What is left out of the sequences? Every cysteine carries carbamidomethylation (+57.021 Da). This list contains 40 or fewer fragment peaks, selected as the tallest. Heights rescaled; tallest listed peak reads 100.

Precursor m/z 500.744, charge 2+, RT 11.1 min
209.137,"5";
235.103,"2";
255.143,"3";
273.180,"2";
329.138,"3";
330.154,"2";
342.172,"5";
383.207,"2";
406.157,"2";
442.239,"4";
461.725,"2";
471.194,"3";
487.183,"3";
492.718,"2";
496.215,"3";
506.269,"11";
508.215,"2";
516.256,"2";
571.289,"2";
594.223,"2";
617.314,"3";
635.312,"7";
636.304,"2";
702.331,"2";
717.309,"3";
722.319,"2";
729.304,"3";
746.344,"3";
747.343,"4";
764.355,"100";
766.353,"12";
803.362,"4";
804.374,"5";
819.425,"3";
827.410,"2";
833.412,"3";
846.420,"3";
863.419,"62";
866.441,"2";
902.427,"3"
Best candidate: HVEEFSPR (99%)
Bond coverage: 4 of 7; Organism: Homo sapiens
Fragment annotation: a2 209.137, y2-NH3 255.143, y3-NH3 342.172, y4 506.269, y5-H2O 617.314, y5 635.312, y6-H2O 746.344, y6-NH3 747.343, y6 764.355, y7 863.419

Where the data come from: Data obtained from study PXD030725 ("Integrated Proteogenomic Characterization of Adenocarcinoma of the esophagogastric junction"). The sample derives from Homo sapiens. The sample: material: esophagogastric junction tissue. Proteins were subjected to digestion with trypsin. Recorded on autoflex.